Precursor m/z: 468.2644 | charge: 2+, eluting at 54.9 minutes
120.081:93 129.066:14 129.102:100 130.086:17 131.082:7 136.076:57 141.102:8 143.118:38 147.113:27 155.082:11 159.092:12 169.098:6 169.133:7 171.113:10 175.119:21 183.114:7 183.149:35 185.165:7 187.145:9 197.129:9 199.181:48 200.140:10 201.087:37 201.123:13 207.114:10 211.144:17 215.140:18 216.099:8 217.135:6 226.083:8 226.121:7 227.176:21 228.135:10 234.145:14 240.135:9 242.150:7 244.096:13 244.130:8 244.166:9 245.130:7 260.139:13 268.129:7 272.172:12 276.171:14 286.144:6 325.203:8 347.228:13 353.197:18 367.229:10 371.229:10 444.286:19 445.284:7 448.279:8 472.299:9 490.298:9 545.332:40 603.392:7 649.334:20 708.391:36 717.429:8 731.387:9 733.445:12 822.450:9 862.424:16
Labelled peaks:
120.081 → imm F
201.087 → y2-H2O
276.171 → b2
472.299 → b4-H2O
490.298 → b4
603.392 → b5
717.429 → b6
Putative peptide: FKTLLNEA
Conf.: 0.90
Calculated monoisotopic mass: 934.5124 Da
Precursor error: +2.0 ppm
Explained intensity: 16%
Bonds covered: 4 of 7
Observed mass: 934.514 Da
Probably mixed in: LLYPTSLK, 2+, precursor 467.79. Ions: y1 147.113, b2 227.176, y3 347.228, y4 448.279, y5 545.332, y6 708.391

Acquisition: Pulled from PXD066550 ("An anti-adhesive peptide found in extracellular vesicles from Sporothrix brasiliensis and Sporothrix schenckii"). The biological material was derived from Sporothrix sp. The proteins were cleaved with trypsin. Spectra were acquired by HCD fragmentation; the instrument was Orbitrap Exploris 480.